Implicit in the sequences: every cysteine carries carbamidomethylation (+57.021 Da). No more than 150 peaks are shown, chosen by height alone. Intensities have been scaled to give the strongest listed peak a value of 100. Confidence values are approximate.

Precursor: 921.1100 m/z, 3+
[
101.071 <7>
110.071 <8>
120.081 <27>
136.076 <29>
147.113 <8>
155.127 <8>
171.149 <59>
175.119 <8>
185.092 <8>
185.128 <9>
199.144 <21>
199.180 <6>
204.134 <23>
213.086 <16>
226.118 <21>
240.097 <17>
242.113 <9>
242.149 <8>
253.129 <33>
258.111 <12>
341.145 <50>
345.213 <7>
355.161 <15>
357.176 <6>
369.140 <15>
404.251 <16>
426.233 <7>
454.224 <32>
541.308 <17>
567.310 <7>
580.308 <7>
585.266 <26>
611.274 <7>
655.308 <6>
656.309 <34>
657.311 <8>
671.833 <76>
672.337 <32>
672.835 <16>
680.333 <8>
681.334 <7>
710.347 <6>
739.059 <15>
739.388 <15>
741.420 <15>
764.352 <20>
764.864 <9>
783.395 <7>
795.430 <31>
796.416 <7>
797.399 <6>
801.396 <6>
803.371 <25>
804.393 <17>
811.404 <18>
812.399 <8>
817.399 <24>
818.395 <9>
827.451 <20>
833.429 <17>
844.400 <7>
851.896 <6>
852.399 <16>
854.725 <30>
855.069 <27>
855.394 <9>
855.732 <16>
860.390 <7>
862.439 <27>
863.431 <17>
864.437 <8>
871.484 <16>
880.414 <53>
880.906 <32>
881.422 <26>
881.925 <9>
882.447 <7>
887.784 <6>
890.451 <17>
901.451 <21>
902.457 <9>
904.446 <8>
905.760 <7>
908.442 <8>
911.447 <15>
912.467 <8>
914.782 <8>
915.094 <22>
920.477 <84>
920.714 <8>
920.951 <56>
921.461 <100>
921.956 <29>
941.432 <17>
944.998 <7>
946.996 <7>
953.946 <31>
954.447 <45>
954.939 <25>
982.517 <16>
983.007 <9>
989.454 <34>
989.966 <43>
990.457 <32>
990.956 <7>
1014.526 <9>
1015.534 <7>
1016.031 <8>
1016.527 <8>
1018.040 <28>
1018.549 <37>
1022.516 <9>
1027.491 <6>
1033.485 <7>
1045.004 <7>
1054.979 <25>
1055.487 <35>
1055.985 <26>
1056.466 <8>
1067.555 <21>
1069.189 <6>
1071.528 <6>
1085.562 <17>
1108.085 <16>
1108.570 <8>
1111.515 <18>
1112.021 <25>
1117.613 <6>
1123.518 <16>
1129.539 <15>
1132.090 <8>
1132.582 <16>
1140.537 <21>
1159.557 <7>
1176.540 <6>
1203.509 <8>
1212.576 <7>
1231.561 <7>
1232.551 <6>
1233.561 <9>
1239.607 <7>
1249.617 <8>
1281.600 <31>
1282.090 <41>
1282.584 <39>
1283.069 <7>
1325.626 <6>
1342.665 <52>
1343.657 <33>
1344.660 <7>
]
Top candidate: VVPDQLMAFGGSSEPCALCSLHSIGK selected as M+1
Confidence in the match: fairly high
Modifications: only the fixed ones; Monoisotopic mass: 2759.3081 Da; Explained intensity: 37%; Backbone bonds with an ion: 16 of 25; Source protein: Macrophage migration inhibitory factor (MIF, P14174); Residues: 42-67; Order not fixed by the main ion series: P3-Q5, G11-E14, P15-C16, S20-L21, S23-I24
Fragment matches:
  101.07 Q immonium
  110.07 H immonium
  120.08 F immonium
  147.11 y1
  171.15 a2
  199.14 b2
  204.13 y2
  341.15 internal-PDQ
  357.18 internal-DQL
  404.25 y4
  541.31 y5
  585.27 internal-PDQLM
  656.31 internal-PDQLMA
  657.31 internal-PDQLMA M+1
  671.83 y12++
  672.34 y12++ M+1
  672.84 y12++ M+2
  741.42 y7
  783.40 b7
  851.90 y16++
  852.40 y16++ M+1
  854.73 y24+++
  880.41 y17++
  901.45 y8
  902.46 y8 M+1
  914.78 p-H2O+++
  915.09 p-NH3+++
  953.95 y18++
  954.45 y18++ M+1
  989.45 y19++
  1014.53 y9
  1015.53 y9 M+1
  1054.98 y20++
  1055.49 y20++ M+1
  1055.99 y20++ M+2
  1067.56 y10-H2O
  1085.56 y10
  1111.52 y21++
  1112.02 y21++ M+1
  1281.60 y24++
  1325.63 y12-NH3
  1342.67 y12

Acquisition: Sample source (organism): Homo sapiens. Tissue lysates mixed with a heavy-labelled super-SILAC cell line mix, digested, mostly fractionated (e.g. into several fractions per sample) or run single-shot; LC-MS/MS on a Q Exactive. Fragmentation type: HCD.